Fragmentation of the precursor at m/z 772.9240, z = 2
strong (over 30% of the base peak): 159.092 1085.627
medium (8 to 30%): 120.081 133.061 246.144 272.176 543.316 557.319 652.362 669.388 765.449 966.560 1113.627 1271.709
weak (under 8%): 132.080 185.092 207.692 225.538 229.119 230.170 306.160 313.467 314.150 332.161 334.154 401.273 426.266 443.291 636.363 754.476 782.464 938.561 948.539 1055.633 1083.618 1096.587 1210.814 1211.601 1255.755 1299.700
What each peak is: 133.06 is y1, 246.14 is y2, 443.29 is b2, 669.39 is b4, 782.46 is b5, 966.56 is b7, 1113.63 is b8, 557.32 is b8^2, 1299.70 is b9, 229.12 is y2-NH3, 426.27 is b2-NH3, 652.36 is b4-NH3, 765.45 is b5-NH3, 948.54 is b7-H2O, 1096.59 is b8-NH3, 754.48 is a5, 938.56 is a7, 1085.63 is a8, 1271.71 is a9, 185.09 is int. PS, 306.16 is int. FW-CO, 314.15 is int. PSF-H2O, 332.16 is int. PSF, 334.15 is int. FW, 120.08 is imm F, 159.09 is imm W, 230.17 is cleaved tag
Plausible peptides:
1) [TMT6plex]-GRPEIPSFWLN (near certain)
Modifications: a TMT 6/10/11-plex tag on the N-terminus
Calculated monoisotopic mass: 1543.8350 Da
Bonds covered: 7 of 10
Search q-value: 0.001
From protein: TGF-beta receptor type-2 (TGFBR2, P37173)
Protein's organism: Homo sapiens
Termini: one end was not made by the enzyme
Order not fixed by the main ion series: G1-R2, P3-E4, P6-S7

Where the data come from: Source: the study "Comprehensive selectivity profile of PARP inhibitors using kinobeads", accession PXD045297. The biological source of the sample is Homo sapiens. The sample: material: lysate mix of HEK293, K-562, HepG2 cells and placenta; method: kinobeads pull-down, TMT labelled. The proteins had been digested by trypsin.